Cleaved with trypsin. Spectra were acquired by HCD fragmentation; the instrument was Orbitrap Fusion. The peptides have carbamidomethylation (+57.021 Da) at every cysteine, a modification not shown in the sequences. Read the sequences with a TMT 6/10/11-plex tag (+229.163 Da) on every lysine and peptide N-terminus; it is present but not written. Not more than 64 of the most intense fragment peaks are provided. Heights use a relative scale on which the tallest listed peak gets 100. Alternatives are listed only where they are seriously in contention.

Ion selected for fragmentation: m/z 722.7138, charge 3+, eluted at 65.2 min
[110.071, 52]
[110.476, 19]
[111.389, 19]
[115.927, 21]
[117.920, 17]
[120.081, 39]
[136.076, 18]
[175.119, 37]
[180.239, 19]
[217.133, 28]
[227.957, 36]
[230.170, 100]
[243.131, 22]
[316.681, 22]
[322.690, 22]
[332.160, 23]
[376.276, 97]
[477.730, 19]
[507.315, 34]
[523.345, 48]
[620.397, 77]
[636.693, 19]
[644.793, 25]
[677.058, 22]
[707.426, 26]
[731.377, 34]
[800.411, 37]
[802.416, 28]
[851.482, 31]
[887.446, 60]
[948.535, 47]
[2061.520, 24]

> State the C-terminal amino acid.
K, lysine.

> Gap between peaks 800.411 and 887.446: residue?
The gap is 87.035, which matches serine (S), residue mass 87.032.

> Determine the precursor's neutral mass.
It is 2165.120 Da, since (m/z − 1.00728) × 3 gives that value.

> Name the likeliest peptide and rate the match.
1. QQEQGSPFSPGSSPFK	0.99

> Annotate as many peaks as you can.
120.081 (immonium F), 230.170 (cleaved tag), 332.160 (int. SPF), 376.276 (y(1)), 523.345 (y(2)), 620.397 (y(3)), 707.426 (y(4)), 800.411 (b(5)), 851.482 (y(6)), 887.446 (b(6)), 948.535 (y(7))

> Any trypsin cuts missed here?
No.